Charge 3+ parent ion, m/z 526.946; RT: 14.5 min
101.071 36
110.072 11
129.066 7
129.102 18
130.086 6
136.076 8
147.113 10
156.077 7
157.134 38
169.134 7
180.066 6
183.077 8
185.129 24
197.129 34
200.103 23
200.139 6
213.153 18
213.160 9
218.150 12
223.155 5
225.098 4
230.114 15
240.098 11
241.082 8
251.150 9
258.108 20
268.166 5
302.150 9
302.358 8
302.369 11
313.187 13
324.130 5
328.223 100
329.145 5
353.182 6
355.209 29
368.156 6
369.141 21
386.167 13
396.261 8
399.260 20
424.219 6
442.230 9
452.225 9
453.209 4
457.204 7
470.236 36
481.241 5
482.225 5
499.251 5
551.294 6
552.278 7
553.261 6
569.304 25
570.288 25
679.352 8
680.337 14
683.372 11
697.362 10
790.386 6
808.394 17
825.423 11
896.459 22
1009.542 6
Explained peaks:
y1 +K	147.113
y2 +A	218.150
y3 +H	355.209
y4 +N(deam)	470.236
y5 +V	569.304
y6 +Q	697.362
y7 +Q	825.423
y8 +A	896.459
y9 +I	1009.542
b2 +LA	185.129
b3 +Q	313.187
b4 +E	442.230
b5 +Q	570.288
b6 +I	683.372
y1-H2O	129.102
y1-NH3	130.086
y2-H2O	200.139
y4-H2O	452.225
y4-NH3	453.209
y6-NH3	680.337
y7-NH3	808.394
b4-H2O	424.219
b5-H2O	552.278
b5-NH3	553.261
a2	157.134
AQ internal	200.103
QE-CO internal	230.114
QE-H2O internal	240.098
QE internal	258.108
N(deam)HA internal	324.130
AQE internal	329.145
QEQ-H2O internal	368.156
QEQ internal	386.167
AQEQ internal	457.204
QEQI internal	499.251
imm(Q)	101.071
imm(H)	110.072
Call: LAQEQIAQQVN(deam)HAK
Match confidence: 99%
Mods: deamidation on N11
Monoisotopic mass: 1577.8162 Da
Bonds covered: 12 of 13
From protein: ATP synthase subunit b (atpF, Q5ZR97)
Position in protein: 104-117
Observed mass: 1577.816 Da

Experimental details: The analysed material came from Legionella pneumophila. The digesting enzyme was trypsin. Spectra were acquired by HCD fragmentation; the instrument was Q Exactive.